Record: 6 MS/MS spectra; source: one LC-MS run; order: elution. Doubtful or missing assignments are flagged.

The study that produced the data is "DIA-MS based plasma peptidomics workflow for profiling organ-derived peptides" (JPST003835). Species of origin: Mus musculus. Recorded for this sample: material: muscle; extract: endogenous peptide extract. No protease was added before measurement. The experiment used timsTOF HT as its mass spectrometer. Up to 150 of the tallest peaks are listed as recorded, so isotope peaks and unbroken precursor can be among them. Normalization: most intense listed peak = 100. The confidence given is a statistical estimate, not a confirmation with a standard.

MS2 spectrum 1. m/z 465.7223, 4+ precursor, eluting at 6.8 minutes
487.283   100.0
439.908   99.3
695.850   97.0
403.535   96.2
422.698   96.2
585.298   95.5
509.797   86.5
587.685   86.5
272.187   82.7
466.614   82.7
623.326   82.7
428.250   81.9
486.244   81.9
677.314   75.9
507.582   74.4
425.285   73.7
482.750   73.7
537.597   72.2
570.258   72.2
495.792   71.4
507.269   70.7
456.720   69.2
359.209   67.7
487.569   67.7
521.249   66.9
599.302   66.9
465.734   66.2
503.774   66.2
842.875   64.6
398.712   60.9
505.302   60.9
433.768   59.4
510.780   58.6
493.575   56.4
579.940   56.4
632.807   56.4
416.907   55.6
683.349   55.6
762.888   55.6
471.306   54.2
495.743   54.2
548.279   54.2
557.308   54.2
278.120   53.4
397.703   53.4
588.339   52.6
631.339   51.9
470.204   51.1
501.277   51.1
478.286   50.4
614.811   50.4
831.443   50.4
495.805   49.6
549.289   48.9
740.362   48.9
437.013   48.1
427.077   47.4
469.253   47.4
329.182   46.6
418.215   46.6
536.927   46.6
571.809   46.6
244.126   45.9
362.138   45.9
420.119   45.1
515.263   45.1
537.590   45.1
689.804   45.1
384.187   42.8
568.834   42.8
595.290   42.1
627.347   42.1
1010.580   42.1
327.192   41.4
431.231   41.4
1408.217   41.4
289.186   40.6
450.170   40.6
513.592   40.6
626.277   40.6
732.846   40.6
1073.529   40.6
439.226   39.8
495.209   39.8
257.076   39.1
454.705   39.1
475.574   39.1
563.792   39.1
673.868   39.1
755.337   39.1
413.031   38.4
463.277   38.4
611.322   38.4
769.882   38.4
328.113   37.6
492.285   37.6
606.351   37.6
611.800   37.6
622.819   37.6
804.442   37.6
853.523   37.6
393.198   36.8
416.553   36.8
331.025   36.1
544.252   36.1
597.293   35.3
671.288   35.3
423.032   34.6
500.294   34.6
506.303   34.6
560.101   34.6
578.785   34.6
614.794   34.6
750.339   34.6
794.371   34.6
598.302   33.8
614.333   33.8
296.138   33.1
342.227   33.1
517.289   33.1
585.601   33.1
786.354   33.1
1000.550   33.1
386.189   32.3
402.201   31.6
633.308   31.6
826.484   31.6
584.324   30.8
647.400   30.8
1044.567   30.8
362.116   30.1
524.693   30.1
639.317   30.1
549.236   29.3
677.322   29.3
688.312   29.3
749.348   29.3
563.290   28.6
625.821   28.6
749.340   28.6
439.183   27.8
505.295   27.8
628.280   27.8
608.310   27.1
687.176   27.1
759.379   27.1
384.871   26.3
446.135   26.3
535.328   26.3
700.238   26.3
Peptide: unknown
Precursor neutral mass: 1858.860 Da

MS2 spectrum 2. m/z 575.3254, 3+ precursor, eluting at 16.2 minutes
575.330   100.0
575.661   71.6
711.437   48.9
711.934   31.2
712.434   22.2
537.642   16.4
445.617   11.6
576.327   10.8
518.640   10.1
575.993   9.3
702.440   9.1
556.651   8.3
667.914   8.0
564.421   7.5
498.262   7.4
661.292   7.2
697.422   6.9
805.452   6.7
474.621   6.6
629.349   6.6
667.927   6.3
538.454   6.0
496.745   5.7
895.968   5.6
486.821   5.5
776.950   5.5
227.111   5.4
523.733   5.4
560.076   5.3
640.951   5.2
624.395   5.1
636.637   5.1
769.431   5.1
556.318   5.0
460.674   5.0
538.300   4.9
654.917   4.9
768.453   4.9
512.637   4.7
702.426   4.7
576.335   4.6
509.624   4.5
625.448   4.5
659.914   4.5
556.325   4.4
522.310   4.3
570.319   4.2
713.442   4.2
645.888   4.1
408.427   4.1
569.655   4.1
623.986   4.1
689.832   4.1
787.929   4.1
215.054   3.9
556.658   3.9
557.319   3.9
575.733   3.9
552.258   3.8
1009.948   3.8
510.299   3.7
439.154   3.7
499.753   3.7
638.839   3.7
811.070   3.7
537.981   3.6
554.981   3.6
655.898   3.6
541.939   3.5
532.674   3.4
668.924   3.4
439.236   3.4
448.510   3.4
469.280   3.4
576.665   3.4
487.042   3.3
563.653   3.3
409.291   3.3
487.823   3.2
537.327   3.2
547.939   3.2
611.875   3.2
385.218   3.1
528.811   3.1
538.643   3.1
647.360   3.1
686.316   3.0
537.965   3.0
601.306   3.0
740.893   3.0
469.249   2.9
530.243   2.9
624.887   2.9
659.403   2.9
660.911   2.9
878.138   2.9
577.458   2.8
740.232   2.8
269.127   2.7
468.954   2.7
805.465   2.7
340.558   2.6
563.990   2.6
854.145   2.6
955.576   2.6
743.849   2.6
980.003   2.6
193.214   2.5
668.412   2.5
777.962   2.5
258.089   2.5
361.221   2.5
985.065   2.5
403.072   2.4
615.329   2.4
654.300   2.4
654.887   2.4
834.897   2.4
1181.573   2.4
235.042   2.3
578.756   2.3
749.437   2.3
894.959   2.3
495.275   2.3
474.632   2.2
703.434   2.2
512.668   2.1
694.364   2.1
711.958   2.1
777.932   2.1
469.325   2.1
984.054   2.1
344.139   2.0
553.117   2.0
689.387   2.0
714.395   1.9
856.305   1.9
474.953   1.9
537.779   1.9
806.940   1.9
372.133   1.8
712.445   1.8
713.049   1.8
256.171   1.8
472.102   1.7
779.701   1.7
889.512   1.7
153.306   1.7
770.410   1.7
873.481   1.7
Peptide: GGGMSSFKTRVKSRIL
Match confidence: 0.90
Protein match: Seminal vesicle secretory protein 5 (Svs5, P30933) | Precursor neutral mass: 1722.954 Da
Peaks accounted for: 372.133 -> b5-H2O | 486.821 -> y8 2+ | 556.318 -> y15 3+ | 556.651 -> y15 3+ iso1 | 556.658 -> y15 3+ iso1 | 569.655 -> precursor-NH3 3+ | 575.330 -> precursor 3+ | 575.661 -> precursor 3+ iso1 | 575.993 -> precursor 3+ iso2 | 576.327 -> precursor 3+ iso3 | 624.395 -> y10 2+ | 659.403 -> y11-NH3 2+ | 667.914 -> y11 2+ | 668.412 -> y11 2+ iso1 | 702.426 -> y12-H2O 2+ | 711.437 -> y12 2+ | 711.934 -> y12 2+ iso1 | 712.434 -> y12 2+ iso2 | 768.453 -> y13-NH3 2+ | 776.950 -> y13 2+ | 787.929 -> b15-H2O 2+ | 805.465 -> y14 2+

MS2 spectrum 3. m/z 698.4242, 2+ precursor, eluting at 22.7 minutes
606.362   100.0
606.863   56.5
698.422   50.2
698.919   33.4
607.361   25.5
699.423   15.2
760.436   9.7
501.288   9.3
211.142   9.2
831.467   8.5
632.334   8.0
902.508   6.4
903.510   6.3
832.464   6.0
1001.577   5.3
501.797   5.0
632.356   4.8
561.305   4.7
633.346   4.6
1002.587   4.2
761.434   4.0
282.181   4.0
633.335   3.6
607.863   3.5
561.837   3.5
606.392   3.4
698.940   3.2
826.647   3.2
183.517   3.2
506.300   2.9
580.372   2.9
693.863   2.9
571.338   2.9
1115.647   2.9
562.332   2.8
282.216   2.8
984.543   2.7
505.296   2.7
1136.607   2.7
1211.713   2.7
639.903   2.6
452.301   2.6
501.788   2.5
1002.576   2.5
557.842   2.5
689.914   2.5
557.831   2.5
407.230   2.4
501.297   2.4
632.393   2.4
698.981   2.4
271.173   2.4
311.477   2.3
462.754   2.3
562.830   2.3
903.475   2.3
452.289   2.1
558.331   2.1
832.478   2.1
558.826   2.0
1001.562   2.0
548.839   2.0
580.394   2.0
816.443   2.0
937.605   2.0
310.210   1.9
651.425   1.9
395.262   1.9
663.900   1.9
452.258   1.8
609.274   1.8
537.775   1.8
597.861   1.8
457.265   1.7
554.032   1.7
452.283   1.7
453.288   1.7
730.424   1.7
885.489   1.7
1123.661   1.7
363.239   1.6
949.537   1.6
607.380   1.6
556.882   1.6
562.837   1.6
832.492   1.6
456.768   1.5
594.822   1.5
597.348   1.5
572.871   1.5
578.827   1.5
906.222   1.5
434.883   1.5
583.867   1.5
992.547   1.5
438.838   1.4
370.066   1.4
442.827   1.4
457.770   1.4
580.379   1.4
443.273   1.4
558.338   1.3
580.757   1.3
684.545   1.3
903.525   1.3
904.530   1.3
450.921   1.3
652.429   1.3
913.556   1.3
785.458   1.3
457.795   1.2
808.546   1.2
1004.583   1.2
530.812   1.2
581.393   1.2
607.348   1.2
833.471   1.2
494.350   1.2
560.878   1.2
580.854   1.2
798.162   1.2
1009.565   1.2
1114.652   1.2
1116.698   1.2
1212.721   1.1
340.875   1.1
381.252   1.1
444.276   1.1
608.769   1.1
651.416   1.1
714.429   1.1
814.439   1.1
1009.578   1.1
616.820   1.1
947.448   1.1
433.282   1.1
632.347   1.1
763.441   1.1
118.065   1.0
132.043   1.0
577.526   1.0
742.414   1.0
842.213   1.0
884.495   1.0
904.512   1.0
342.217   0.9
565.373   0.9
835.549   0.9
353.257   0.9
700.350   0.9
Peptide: AIPIVAAKASRDIA
Match confidence: 0.98
Protein match: Nebulin (Neb, A0A571BF58) | Precursor neutral mass: 1394.834 Da
Peaks accounted for: 211.142 -> internal IP | 282.181 -> b3 | 310.210 -> internal PIV | 381.252 -> internal PIVA | 395.262 -> b4 | 407.230 -> y8-H2O 2+ | 443.273 -> internal KASR | 452.289 -> internal PIVAA | 501.288 -> y10 2+ | 501.788 -> y10 2+ iso1 | 557.831 -> y11 2+ | 558.331 -> y11 2+ iso1 | 561.305 -> y5 | 565.373 -> b6 | 580.379 -> internal PIVAAK | 597.348 -> b12 2+ | 606.362 -> y12 2+ | 606.863 -> y12 2+ iso1 | 607.361 -> y12 2+ iso2 | 607.863 -> y12 2+ iso3 | 632.334 -> y6 | 689.914 -> precursor-NH3 2+ | 698.422 -> precursor 2+ | 698.919 -> precursor 2+ iso1 | 699.423 -> precursor 2+ iso2 | 742.414 -> y7-H2O | 760.436 -> y7 | 761.434 -> y7 iso1 | 814.439 -> y8-NH3 | 831.467 -> y8 | 832.464 -> y8 iso1 | 832.478 -> y8 iso1 | 833.471 -> y8 iso2 | 835.549 -> b9 | 884.495 -> y9-H2O | 885.489 -> y9-NH3 | 902.508 -> y9 | 903.510 -> y9 iso1 | 904.512 -> y9 iso2 | 984.543 -> y10-NH3 | 1001.577 -> y10 | 1002.576 -> y10 iso1 | 1002.587 -> y10 iso1 | 1114.652 -> y11 | 1211.713 -> y12 | 1212.721 -> y12 iso1

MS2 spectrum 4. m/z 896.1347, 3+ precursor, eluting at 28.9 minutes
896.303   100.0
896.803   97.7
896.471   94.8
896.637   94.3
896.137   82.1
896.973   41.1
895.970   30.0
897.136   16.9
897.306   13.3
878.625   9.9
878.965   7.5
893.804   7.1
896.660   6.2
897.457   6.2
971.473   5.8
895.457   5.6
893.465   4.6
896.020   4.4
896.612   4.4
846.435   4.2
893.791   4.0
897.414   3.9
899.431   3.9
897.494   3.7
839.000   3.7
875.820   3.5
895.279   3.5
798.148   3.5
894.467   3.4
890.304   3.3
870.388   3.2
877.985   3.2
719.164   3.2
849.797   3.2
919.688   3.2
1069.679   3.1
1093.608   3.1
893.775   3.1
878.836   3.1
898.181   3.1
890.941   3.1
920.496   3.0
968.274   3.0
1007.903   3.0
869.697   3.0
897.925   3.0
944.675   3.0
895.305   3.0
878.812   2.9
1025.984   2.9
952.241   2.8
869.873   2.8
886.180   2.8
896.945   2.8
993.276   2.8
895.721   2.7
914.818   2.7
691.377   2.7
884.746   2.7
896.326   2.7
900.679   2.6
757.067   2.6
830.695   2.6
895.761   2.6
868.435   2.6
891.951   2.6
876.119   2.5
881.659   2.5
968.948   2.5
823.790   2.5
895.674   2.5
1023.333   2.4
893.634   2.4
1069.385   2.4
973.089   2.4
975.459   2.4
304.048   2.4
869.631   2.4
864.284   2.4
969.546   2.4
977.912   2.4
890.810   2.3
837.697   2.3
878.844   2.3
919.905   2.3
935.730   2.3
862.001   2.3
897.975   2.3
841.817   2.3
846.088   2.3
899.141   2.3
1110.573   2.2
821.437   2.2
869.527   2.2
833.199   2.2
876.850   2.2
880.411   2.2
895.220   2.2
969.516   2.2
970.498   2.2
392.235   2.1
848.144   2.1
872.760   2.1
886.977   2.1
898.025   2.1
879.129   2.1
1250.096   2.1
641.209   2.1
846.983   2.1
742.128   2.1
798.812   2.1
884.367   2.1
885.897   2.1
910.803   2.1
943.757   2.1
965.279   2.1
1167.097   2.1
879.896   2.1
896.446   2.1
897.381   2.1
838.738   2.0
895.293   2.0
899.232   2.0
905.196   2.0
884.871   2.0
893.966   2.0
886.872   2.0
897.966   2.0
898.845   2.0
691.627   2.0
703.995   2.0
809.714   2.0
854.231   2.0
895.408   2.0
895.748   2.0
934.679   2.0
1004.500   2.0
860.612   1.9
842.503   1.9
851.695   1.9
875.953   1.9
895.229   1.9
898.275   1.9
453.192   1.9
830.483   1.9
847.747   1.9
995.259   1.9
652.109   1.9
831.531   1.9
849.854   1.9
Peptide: no peptide assigned
Precursor neutral mass: 2685.382 Da

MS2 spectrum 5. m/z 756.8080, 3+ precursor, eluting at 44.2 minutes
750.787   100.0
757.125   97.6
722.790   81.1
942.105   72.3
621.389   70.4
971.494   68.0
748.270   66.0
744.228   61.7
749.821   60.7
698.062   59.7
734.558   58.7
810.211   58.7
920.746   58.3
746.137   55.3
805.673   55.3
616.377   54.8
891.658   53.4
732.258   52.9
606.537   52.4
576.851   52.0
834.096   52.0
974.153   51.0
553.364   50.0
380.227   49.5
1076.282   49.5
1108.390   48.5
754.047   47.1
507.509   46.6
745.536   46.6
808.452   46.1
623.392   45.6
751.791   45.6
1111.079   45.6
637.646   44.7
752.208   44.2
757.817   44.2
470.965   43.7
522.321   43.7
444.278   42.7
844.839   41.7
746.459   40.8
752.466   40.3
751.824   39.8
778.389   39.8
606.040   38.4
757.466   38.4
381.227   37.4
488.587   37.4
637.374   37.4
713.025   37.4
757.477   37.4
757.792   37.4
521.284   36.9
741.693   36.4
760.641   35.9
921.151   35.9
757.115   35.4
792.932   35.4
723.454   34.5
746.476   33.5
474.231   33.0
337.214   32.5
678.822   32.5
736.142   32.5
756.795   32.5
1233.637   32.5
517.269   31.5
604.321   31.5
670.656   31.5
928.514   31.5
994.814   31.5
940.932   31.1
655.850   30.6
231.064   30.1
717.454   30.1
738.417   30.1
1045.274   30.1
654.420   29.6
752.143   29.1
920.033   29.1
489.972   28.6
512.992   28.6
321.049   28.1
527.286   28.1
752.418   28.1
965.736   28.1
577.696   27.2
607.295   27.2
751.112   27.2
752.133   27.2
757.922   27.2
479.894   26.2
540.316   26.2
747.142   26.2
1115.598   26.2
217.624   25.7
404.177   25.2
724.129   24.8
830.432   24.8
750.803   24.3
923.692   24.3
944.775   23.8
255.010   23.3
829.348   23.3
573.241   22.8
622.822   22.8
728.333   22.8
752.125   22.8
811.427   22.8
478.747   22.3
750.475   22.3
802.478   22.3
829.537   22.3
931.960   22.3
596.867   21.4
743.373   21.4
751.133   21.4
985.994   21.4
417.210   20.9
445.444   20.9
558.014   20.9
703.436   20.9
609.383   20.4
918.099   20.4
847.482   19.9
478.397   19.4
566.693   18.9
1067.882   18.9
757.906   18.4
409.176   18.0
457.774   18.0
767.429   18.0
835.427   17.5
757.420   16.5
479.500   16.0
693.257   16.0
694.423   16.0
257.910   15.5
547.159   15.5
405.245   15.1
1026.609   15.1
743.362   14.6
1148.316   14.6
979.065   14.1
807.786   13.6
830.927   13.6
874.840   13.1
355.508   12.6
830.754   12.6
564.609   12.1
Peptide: none found
Precursor neutral mass: 2267.402 Da

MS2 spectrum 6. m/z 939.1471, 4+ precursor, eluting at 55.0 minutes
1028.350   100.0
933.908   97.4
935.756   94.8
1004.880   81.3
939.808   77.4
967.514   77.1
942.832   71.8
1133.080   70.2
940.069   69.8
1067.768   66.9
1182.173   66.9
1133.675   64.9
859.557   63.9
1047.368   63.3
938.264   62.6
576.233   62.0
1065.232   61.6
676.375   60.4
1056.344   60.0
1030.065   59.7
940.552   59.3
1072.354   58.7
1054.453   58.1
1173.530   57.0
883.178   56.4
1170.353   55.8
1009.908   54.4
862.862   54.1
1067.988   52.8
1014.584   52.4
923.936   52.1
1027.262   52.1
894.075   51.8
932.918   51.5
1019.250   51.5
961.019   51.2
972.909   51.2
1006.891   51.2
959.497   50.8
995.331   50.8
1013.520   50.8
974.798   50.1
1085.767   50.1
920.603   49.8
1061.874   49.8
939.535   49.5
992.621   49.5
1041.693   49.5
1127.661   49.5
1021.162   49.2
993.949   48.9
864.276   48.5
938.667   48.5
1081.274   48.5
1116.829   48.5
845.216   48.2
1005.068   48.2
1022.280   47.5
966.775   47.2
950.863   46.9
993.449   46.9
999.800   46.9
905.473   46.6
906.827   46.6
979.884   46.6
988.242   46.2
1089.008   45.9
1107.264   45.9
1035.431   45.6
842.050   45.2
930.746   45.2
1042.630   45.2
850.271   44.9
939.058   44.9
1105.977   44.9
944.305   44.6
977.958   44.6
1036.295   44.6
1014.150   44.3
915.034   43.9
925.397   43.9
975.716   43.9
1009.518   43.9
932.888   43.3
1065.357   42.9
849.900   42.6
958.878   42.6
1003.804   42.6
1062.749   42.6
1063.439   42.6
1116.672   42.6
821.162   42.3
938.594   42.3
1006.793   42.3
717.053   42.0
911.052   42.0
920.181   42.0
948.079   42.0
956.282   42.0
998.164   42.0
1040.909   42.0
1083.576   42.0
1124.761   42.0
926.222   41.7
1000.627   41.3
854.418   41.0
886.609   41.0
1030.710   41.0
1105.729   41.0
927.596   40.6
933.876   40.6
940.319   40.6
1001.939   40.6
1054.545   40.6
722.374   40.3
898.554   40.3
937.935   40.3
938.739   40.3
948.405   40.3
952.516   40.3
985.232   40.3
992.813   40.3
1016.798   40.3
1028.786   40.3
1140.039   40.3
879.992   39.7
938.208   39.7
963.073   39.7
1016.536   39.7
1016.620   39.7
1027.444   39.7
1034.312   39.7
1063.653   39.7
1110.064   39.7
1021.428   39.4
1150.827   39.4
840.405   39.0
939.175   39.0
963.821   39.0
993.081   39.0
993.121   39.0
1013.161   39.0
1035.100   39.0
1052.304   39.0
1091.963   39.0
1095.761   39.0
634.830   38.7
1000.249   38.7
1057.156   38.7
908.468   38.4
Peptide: not identified
Precursor neutral mass: 3752.559 Da